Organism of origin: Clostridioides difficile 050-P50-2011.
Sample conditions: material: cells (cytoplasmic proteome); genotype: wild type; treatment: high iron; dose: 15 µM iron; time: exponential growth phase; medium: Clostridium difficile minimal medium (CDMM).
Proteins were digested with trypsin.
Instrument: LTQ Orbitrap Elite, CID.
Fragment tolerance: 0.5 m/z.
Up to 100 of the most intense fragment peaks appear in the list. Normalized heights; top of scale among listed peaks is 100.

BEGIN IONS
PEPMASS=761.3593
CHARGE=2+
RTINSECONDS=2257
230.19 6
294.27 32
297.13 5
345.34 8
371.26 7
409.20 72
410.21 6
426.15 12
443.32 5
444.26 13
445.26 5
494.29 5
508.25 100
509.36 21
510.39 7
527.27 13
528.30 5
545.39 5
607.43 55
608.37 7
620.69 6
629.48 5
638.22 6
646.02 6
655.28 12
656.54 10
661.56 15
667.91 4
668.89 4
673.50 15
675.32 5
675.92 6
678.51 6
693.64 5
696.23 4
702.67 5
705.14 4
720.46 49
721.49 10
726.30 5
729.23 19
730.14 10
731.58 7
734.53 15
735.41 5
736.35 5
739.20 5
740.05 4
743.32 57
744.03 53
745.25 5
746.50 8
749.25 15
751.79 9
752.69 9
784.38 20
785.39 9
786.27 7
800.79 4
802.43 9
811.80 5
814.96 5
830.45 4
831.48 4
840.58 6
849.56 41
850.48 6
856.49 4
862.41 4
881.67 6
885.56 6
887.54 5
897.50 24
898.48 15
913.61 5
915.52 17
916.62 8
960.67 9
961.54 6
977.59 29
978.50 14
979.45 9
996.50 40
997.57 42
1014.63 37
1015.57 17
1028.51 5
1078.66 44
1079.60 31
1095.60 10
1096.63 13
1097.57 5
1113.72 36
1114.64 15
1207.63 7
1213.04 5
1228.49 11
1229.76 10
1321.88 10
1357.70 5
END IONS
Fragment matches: y2 +M[Oxidation]K (294.27), y3 +D (409.20), y4 +V (508.25), y5 +V (607.43), y6 +L (720.46), y7 +E (849.56), y8 +Q (977.59), y9 +T (1078.66), y10 +E (1207.63), y11 +N (1321.88), y11(2+) (661.56), b4 (444.26), b5 +T (545.39), b6 +Q (673.50), b7 +E (802.43), b8 +L (915.52), b9 +V (1014.63), b10 +V (1113.72), y8-17 (960.67), b3-18 (297.13), b4-18 (426.15), b5-18 (527.27), b6-18 (655.28), b7-18 (784.38), b8-18 (897.50), b9-18 (996.50), b9-17 (997.57), b10-18 (1095.60), b10-17 (1096.63), b12-18 (1357.70), a8 (887.54), prec-18(2+) (752.69), y3+i (410.21), b4+i (445.26), y4+i (509.36), y5+i (608.37), y6+i (721.49), y7+i (850.48), b8+i (916.62), y8-17+i (961.54), y8+i (978.50), b9+i (1015.57), y9+i (1079.60), b10-17+i (1097.57), b10+i (1114.64)
Peptide candidates:
#1 EANETQELVVDM[Oxidation]K [0.99]
Elemental formula: C62H104N16O26S
Calculated mass: 1520.7028 Da
Error: +0.8 ppm
Backbone bonds with an ion: 10 of 12
Source protein: D-proline reductase (Dithiol) proprotein PrdA (prdA, A0A9P3YR60)
Precursor neutral mass: 1520.704 Da
Residues whose order the peaks leave open: E1-A2, M12-K13